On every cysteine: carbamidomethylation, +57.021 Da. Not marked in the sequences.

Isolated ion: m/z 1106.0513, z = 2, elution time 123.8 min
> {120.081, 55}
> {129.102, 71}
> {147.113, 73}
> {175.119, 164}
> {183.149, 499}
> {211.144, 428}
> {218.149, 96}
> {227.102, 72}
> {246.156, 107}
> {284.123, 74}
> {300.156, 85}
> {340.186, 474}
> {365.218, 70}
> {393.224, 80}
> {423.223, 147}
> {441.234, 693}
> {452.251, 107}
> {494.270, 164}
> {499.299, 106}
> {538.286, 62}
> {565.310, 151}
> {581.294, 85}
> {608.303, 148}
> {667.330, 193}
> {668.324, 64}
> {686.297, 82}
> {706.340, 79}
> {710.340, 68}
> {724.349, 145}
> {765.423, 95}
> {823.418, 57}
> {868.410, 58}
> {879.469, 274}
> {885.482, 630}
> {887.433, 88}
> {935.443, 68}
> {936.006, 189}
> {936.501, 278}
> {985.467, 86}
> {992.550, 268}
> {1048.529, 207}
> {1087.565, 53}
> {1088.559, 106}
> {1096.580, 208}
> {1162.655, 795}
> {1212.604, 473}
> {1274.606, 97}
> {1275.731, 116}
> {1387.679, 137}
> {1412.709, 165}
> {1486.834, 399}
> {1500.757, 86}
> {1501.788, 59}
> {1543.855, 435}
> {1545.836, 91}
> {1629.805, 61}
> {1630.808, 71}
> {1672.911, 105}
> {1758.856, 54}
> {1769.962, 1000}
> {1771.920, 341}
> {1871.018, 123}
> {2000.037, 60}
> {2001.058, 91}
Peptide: DVLDGGEISLPIDGMAEPNLR, fairly high, 90%
Modifications: none
Elemental formula: C94H155N25O34S
Monoisotopic mass: 2210.0889 Da
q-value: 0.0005
Residues whose order the peaks leave open: V2-E7, S9-L10, P11-D13, G14-E17, P18-L20
Annotation: y11 at 1212.604 | y20²⁺ at 1048.529 | y13 at 1412.709 | y1 at 175.119 | y4 at 499.299 | y8 at 887.433 | b7 at 686.297 | b9-H2O at 868.410

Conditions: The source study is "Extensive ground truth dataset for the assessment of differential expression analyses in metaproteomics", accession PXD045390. Enzyme: trypsin. Peptides were fragmented with HCD and the spectra were recorded on Orbitrap Exploris 480.